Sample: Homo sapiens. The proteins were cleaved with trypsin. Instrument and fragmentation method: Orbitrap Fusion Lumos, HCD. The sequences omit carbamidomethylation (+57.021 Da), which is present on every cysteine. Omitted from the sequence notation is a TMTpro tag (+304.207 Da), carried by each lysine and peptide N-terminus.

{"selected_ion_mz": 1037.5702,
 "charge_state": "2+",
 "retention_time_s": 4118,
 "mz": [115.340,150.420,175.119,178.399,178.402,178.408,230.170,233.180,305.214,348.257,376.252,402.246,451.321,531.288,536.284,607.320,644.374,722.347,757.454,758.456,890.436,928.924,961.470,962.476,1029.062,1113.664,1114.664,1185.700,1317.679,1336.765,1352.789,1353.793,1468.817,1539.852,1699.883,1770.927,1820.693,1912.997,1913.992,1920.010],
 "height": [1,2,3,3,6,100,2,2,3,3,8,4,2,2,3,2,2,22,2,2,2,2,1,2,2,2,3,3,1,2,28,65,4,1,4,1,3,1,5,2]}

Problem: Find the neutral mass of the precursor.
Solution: The neutral mass is 2073.126 Da, from (m/z − 1.00728) × 2.

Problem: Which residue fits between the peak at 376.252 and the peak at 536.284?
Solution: The residue matching the gap of 160.032 is cysteine (C) with carbamidomethylation, residue mass 160.031.

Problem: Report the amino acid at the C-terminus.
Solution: Arginine, R.

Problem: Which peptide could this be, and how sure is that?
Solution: ACAN[Deamidated]PAAGSVILLENLR (confidence 99%)

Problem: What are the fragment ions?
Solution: 175.119 -> y1, 305.214 -> whole tag, 348.257 -> a1, 376.252 -> b1, 402.246 -> y3, 531.288 -> y4, 536.284 -> b2, 607.320 -> b3, 644.374 -> y5, 722.347 -> b4, 757.454 -> y6, 890.436 -> b6, 961.470 -> b7, 962.476 -> b7 isotope, 1029.062 -> precursor-NH3++, 1113.664 -> y10, 1317.679 -> b11, 1352.789 -> y13

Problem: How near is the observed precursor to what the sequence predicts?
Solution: Theoretical m/z 1037.5679; mass error +2.2 ppm.

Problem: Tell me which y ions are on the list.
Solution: y1, y3, y4, y5, y6, y10 and y13.

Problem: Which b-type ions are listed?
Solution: b1, b2, b3, b4, b6, b7 and b11.

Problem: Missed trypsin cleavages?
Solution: None.